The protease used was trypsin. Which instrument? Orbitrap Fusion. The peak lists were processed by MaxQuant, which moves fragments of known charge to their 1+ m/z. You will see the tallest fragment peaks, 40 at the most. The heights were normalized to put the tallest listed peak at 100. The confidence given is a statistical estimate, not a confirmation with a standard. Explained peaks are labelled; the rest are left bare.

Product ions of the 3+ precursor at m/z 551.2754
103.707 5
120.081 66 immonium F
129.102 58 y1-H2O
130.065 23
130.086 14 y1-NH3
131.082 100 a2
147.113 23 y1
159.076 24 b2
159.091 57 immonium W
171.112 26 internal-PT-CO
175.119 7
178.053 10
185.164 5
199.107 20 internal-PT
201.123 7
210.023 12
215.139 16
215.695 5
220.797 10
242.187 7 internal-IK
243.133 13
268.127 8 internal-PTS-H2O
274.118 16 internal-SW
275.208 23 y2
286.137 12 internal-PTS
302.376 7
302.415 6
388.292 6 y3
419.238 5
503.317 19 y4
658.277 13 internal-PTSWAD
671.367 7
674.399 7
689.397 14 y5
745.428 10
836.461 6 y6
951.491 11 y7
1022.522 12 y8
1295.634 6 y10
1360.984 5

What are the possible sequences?
SAPTSWADFWDIKK
Confidence: near certain, 99%
Alternative assignments: none found

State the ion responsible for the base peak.
m/z 131.082 represents a2, namely the first 2 residues (SA), charge 1+, minus CO.